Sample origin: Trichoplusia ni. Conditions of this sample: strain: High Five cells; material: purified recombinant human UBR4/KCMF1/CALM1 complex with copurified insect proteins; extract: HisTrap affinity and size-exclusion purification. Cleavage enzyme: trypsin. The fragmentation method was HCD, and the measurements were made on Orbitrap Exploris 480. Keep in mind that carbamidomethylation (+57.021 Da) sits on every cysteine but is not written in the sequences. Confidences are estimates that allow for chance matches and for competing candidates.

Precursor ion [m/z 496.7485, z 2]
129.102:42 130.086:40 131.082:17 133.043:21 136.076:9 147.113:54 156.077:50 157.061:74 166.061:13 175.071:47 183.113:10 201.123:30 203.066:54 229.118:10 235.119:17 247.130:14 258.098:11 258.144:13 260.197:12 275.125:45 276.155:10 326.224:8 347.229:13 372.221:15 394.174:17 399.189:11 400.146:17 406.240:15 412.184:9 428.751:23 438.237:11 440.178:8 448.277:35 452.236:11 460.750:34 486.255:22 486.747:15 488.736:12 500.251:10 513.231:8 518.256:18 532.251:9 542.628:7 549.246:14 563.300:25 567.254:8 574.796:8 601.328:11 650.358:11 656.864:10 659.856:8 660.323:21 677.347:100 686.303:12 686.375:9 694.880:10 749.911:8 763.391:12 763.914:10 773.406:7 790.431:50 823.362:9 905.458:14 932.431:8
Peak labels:
147.113: y1 +K
260.197: y2 +I
347.229: y3 +S
448.277: y4 +T
563.300: y5 +D
677.347: y6 +N
790.431: y7 +L
905.458: y8 +D
203.066: b2 +SD
129.102: y1-H2O
130.086: y1-NH3
660.323: y6-NH3
773.406: y7-NH3
412.184: b4-H2O
175.071: a2
Suggested sequence: SDLNDTSIK (99%)
Mods: none
Chemical formula: C40H69N11O18
Precursor error: +0.2 ppm
Bond coverage: 8 of 8
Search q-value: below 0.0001
Protein: Zinc finger protein 521-like (LOC113508877, A0A7E5X3M9)
Protein positions: 1313-1321
Organism: Trichoplusia ni
Precursor neutral mass: 991.482 Da